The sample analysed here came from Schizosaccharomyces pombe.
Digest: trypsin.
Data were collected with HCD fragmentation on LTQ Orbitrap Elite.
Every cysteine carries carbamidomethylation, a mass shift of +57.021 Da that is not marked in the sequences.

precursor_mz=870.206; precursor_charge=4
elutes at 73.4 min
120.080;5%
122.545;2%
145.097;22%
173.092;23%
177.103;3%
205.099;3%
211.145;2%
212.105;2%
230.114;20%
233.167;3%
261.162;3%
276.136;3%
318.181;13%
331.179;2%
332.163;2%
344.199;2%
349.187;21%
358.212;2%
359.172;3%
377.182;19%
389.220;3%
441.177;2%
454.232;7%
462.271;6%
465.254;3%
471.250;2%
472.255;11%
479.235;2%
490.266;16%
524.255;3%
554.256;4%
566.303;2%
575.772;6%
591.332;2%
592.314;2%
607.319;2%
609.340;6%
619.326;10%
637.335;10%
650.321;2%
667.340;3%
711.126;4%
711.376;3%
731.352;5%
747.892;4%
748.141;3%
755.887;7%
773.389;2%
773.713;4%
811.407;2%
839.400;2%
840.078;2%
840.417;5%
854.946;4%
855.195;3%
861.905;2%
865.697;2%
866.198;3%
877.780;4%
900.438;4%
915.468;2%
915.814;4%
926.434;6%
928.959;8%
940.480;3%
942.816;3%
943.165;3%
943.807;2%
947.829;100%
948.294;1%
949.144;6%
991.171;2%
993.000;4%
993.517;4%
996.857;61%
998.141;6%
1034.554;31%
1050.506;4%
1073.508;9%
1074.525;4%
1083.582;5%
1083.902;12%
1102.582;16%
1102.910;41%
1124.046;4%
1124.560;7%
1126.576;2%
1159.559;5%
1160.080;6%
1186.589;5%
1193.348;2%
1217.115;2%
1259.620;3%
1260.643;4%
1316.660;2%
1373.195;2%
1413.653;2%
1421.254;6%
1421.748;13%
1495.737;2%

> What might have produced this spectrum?
TAGFLFPILSLAFDKGPAAVPVDQDAGMGYRPR
Certainty: very strong

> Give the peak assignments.
| m/z | ion |
|---|---|
| 120.080 | imm. F |
| 145.097 | a2 |
| 173.092 | b2 |
| 177.103 | int GF-CO |
| 205.099 | int GF |
| 211.145 | int PI |
| 212.105 | b3-H2O |
| 230.114 | b3 |
| 233.167 | int FL-CO |
| 261.162 | int FL |
| 276.136 | int AGF |
| 318.181 | int GFL |
| 349.187 | a4 |
| 358.212 | int LFP |
| 359.172 | b4-H2O |
| 377.182 | b4 |
| 389.220 | int AGFL |
| 454.232 | y8^2 |
| 462.271 | a5 |
| 472.255 | b5-H2O |
| 490.266 | b5 |
| 575.772 | y10^2 |
| 591.332 | y4 |
| 609.340 | a6 |
| 619.326 | b6-H2O |
| 637.335 | b6 |
| 731.352 | y13^2 |
| 773.389 | y22^3 |
| 840.078 | y24^3 |
| 840.417 | y24^3 M+1 |
| 865.697 | precursor-H2O^4 |
| 877.780 | y25^3 |
| 900.438 | y17^2 |
| 915.468 | y26^3 |
| 928.959 | y18^2 |
| 947.829 | y27^3 |
| 993.000 | y19^2 |
| 996.857 | y28^3 |
| 1034.554 | y29^3 |
| 1050.506 | y20^2 |
| 1083.582 | y30^3 |
| 1102.582 | y31^3 |
| 1102.910 | y31^3 M+1 |
| 1124.046 | y21^2 |
| 1159.559 | y22^2 |
| 1259.620 | y24^2 |
| 1421.254 | y27^2 |
| 1421.748 | y27^2 M+1 |
Likely interfering peptide: DNPNLLFSMTGFEVR (2+, m/z 870.43): b5 554.256, y5 607.319, b6 667.340, y8 926.434, y9 1073.508, y10 1186.589